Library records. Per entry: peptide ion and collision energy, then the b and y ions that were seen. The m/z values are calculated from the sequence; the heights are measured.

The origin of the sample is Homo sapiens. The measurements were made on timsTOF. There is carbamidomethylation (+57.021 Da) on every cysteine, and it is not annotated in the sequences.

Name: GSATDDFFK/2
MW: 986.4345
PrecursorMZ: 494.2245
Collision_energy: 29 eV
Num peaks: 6
294.1812 35 y2
441.2496 32 y3
556.2766 33 y4
671.3035 38 y5
772.3512 100 y6
843.3883 23 y7

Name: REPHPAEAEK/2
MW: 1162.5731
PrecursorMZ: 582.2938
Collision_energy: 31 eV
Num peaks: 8
476.2351 45 y4
520.2626 41 b4
644.3250 100 y6
688.3525 33 b6
817.3951 36 b7
888.4323 42 b8
1007.4792 23 y9
1017.4749 43 b9

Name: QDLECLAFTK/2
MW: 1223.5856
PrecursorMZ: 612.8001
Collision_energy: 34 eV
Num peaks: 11
244.0928 48 b2
357.1768 9 b3
395.2289 100 y3
466.2660 47 y4
486.2195 44 b4
579.3501 71 y5
646.2501 50 b5
739.3807 56 y6
759.3342 34 b6
868.4233 65 y7
981.5074 38 y8

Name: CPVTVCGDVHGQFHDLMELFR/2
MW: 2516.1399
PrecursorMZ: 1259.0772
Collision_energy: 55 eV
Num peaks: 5
258.0907 81 b2
435.2714 81 y3
564.3140 93 y4
889.3542 100 b8
923.4655 87 y7

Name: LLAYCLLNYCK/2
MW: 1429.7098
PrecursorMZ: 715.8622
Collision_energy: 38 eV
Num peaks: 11
227.1754 76 b2
307.1435 92 y2
470.2068 32 y3
584.2497 90 y4
621.3065 100 b5
697.3338 61 y5
734.3906 72 b6
810.4178 85 y6
970.4485 51 y7
1133.5118 70 y8
1204.5490 80 y9

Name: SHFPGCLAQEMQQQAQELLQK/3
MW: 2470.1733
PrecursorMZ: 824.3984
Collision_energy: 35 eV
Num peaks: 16
372.1666 49 b3
388.2554 50 y3
501.3395 55 y4
564.2505 100 b10 2+
630.3821 62 y5
686.2715 23 b6
758.4407 59 y6
799.3556 59 b7
829.4778 45 y7
870.3927 46 b8
957.5364 30 y8
998.4513 37 b9
1042.4698 55 b18 2+
1050.5143 51 y18 2+
1127.4939 34 b10
1258.5343 31 b11

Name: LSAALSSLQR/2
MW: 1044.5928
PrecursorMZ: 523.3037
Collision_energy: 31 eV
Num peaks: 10
201.1234 23 b2
343.1976 36 b4
416.2616 36 y3
503.2936 40 y4
543.3137 27 b6
590.3256 100 y5
703.4097 78 y6
774.4468 48 y7
845.4839 76 y8
932.5160 60 y9

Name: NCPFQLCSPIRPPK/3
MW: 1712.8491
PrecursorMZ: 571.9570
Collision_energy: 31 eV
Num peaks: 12
477.7631 45 y8 2+
497.3195 58 y4
519.2020 77 b4
610.4035 73 y5
647.2606 53 b5
707.4563 55 y6
720.3950 67 y12 2+
794.4883 100 y7
800.4103 18 y13 2+
954.5189 48 y8
1067.6030 29 y9
1195.6616 25 y10

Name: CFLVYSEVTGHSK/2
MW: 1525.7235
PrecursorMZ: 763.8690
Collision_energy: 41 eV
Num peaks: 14
308.1064 58 b2
371.2037 54 y3
421.1904 77 b3
428.2252 55 y4
520.2588 48 b4
529.2729 52 y5
628.3413 44 y6
683.3221 46 b5
757.3839 37 y7
844.4159 100 y8
1007.4792 38 y9
1106.5476 13 y10
1219.6317 16 y11
1366.7002 13 y12

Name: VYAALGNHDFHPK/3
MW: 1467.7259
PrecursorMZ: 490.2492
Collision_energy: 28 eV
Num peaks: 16
244.1656 53 y2
263.1390 74 b2
390.6930 73 y6 2+
447.7145 78 y7 2+
476.2252 100 y8 2+
528.2929 14 y4
532.7672 58 y9 2+
568.2858 62 y10 2+
603.8044 62 y11 2+
643.3198 37 y5
685.3360 50 y12 2+
780.3787 55 y6
894.4217 19 y7
951.4431 71 y8
1064.5272 23 y9
1135.5643 50 y10

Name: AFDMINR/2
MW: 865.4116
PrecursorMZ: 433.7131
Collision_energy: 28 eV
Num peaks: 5
334.1397 22 b3
402.2459 16 y3
533.2864 42 y4
648.3134 100 y5
795.3818 24 y6